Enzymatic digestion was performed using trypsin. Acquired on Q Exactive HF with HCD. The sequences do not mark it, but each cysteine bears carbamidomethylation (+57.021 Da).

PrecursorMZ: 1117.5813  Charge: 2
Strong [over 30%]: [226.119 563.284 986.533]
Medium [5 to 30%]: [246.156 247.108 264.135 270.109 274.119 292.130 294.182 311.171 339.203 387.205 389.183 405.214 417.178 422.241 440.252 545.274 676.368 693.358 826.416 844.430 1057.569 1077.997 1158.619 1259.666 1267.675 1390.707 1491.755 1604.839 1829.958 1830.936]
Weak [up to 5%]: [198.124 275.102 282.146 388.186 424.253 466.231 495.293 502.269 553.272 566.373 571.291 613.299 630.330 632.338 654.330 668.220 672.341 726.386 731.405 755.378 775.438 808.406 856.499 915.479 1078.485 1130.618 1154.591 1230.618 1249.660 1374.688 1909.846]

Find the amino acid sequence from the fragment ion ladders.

Precursor at m/z 1117.5813 and 2+, hence neutral mass 2233.148 Da.

Series: y; read from: C-terminus; start: water plus a proton (19.018):
y2 294.182: +275.164 = a gap, perhaps F + K
y4 466.231: +172.049 = a gap, perhaps D + G
y5 563.284: +97.053 = P
y6 676.368: +113.084 = L/I
y7 775.438: +99.070 = V
y9 986.533: +211.095 = a gap, perhaps N + P
y10 1057.569: +71.036 = A
y11 1158.619: +101.050 = T
y12 1259.666: +101.047 = T
y13 1390.707: +131.041 = M
y14 1491.755: +101.048 = T
y15 1604.839: +113.084 = L/I
y17 1829.958: +225.119 = a gap, perhaps P + Q
What is left from the last y ion to MH+: 404.20 = an unread stretch

b series | from N-terminus | start H+ (1.007):
b2 292.130: +291.123 = a gap, perhaps Q + Y
b3 405.214: +113.084 = L/I
b4 502.269: +97.055 = P
b5 630.330: +128.061 = Q

So far the sequence reads {291.123}LPQLTMTTA{211.095}VLP{172.049}{275.164}, with masses in place of the unread parts. Read L as L or I.

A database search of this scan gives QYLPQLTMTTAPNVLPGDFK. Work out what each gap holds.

- QY: calculated 291.122, observed 291.123
- PN: calculated 211.096, observed 211.095
- GD: calculated 172.048, observed 172.049
- FK: calculated 275.163, observed 275.164
Whole peptide: calculated 2233.145 Da, measured 2233.148.

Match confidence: secure
Interpreted peaks:
ion	m/z
y(5)	563.284
y(9)	986.533
internal-PQ	226.119
b(3)	405.214
b(2)	292.130
internal-LPQ	339.203
y(6)	676.368
y(17)	1829.958
y(14)	1491.755
y(12)	1259.666
a(2)	264.135
y(10)	1057.569
y(2)	294.182
y(13)	1390.707
y(11)	1158.619
internal-PQLT	440.252
y(15)	1604.839
y(5)-H2O	545.274
b(2)-H2O	274.119
b(3)-H2O	387.205
internal-PGDF	417.178
internal-PGD	270.109
internal-PNV	311.171
b(3)-NH3	388.186
internal-PQLTM	571.291
b(6)-NH3	726.386
y(17)^2	915.479
b(5)	630.330
internal-PQLTMT	672.341
b(5)-NH3	613.299
internal-PQ-CO	198.124
b(2)-NH3	275.102
y(4)	466.231
b(11)-H2O	1230.618
b(4)	502.269
y(7)	775.438